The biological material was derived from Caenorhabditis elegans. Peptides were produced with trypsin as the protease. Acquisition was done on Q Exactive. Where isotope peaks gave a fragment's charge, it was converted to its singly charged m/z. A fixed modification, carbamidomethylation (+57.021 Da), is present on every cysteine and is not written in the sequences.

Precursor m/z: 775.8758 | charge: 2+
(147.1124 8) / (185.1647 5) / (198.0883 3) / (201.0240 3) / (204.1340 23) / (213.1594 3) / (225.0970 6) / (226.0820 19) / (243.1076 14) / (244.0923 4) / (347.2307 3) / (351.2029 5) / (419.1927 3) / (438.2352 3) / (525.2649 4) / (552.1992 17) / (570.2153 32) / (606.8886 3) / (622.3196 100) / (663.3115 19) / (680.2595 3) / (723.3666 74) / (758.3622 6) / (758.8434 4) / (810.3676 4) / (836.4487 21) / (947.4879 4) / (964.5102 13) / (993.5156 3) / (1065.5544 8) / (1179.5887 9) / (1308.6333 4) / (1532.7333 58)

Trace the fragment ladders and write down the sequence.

Precursor m/z 775.8758 at 2+ works out to 1549.737 Da neutral mass.

With water plus a proton (19.018) as the starting point, the y ladder from the C-terminus reads:
y1 147.1124: +128.0946 = K
y2 204.1340: +57.0216 = G
y3 351.2029: +147.0689 = F
y4 438.2352: +87.0323 = S
y5 525.2649: +87.0297 = S
y6 622.3196: +97.0547 = P
y7 723.3666: +101.0470 = T
y8 836.4487: +113.0821 = L/I
y9 964.5102: +128.0615 = Q
y10 1065.5544: +101.0442 = T
y11 1179.5887: +114.0343 = N
y12 1308.6333: +129.0446 = E
MH+ exceeds the last y ion by 242.11, corresponding to perhaps E + L/I, or N + Q (order unknown)

That gives <gap 242.11>ENTQLTPSSFGK; these steps do not settle the rest. L stands for leucine or isoleucine, which have the same mass.

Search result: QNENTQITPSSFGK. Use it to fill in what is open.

QN weighs 242.102, for the gap of 242.11.
The peptide's calculated mass is 1549.737 Da.

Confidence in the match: firm, 99%
Assignments: 147.1124 = y1; 204.1340 = y2; 351.2029 = y3; 438.2352 = y4; 525.2649 = y5; 622.3196 = y6; 723.3666 = y7; 836.4487 = y8; 964.5102 = y9; 1065.5544 = y10; 1179.5887 = y11; 1308.6333 = y12; 243.1076 = b2; 947.4879 = y9-NH3; 225.0970 = b2-H2O; 226.0820 = b2-NH3; 570.2153 = b5-NH3; 810.3676 = b7-H2O; 244.0923 = internal NE; 419.1927 = internal PSSF